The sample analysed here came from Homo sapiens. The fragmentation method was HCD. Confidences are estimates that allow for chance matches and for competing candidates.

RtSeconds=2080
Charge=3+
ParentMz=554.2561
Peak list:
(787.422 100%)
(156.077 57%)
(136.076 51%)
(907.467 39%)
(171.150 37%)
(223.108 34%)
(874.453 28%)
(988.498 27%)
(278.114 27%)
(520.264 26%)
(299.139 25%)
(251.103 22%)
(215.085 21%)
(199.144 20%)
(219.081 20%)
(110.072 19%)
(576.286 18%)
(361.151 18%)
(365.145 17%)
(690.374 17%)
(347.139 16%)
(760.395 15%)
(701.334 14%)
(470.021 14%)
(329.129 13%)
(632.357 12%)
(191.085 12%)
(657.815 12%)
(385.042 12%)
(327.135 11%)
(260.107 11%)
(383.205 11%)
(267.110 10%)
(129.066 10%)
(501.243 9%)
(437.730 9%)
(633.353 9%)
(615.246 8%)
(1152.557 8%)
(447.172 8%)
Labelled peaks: 156.077 y(1); 383.205 y(3); 520.264 y(4); 633.353 y(5); 690.374 y(6); 787.422 y(7); 874.453 y(8); 437.730 y(8)^2; 988.498 y(9); 576.286 y(10)^2; 657.815 y(11)^2; 701.334 y(12)^2; 129.066 b(2); 260.107 b(3); 347.139 b(4); 267.110 y(2)-NH3; 329.129 b(4)-H2O; 191.085 int(MS-CO); 219.081 int(MS); 223.108 int(SY-CO); 251.103 int(SY); 278.114 int(YN); 299.139 int(YY-CO); 327.135 int(YY); 365.145 int(YNS); 110.072 immonium H; 136.076 immonium Y
Possible sequences:
1) AGMSYYNSPGLHVQH, 0.99
Mods: none
Formula: C73H105N21O22S
Monoisotopic mass: 1659.7464 Da
Share of listed intensity explained: 74%
Backbone bonds with an ion: 12 of 14
Protein: Coiled-coil domain-containing protein 6 (CCDC6, Q16204)
Protein positions: 388-402
Protein's organism: Homo sapiens
Observed mass: 1659.746 Da
Order taken from the database: A1-G2, V13-Q14